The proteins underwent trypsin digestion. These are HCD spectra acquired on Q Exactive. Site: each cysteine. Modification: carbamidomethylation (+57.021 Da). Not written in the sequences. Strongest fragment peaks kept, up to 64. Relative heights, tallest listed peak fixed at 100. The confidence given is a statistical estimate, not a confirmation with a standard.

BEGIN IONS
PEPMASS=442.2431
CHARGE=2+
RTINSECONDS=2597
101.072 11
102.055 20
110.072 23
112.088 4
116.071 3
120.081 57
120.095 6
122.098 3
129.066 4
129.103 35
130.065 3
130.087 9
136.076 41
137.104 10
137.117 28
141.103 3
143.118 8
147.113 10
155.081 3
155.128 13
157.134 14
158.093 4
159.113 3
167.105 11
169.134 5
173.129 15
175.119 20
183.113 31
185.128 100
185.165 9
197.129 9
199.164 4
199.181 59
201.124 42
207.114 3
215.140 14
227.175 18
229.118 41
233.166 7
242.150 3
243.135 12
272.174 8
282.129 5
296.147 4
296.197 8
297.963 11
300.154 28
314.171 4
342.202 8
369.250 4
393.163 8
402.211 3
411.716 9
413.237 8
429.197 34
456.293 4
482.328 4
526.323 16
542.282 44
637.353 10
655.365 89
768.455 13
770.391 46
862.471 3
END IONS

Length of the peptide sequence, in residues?
Length: 7 residues.

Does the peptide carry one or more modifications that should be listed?
Yes, a heavy SILAC label on R7.

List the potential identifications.
LDLLEDR[Label:13C(6)15N(4)], probability 0.99

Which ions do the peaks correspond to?
mz,ion
102.055,E immonium
185.128,y(1)
199.181,LL-28 internal
201.124,a(2)
215.140,LE-28 internal
227.175,LL internal
229.118,b(2)
243.135,LE internal
300.154,y(2)
342.202,b(3)
429.197,y(3)
542.282,y(4)
637.353,y(5)-18
655.365,y(5)
770.391,y(6)

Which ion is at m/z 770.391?
The signal at m/z 770.391 corresponds to y(6), namely the last 6 residues (DLLEDR), charge 1+.